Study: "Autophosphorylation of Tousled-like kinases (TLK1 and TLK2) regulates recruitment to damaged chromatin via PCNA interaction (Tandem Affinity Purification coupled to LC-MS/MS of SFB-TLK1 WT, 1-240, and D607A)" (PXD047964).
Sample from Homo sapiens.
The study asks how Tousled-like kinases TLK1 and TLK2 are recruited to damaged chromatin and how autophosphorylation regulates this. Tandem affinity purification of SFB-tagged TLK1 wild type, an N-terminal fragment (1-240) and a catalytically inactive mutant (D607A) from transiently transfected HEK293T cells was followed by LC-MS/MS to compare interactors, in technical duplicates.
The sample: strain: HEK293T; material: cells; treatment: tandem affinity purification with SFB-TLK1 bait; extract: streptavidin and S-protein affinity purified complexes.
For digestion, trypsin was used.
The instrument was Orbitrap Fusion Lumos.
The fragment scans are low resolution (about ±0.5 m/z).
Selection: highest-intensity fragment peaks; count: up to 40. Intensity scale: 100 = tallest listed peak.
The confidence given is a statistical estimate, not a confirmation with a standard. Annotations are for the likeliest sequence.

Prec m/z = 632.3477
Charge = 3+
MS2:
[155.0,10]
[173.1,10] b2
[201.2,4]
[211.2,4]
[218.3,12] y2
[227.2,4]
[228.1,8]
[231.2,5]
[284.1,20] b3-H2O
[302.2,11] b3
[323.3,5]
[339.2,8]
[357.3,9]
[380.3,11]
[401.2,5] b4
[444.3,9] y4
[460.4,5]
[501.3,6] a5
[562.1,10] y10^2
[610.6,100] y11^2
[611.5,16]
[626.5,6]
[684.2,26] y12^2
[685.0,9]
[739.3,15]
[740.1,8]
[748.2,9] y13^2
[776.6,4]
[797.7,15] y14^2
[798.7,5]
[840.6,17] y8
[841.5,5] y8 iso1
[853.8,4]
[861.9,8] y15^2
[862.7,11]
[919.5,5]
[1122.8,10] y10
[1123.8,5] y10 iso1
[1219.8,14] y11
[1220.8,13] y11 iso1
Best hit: ATEVQFPPK(+57.02)PVVTPEAK
Reliability: moderate, 70%
Lower-ranked matches: n/a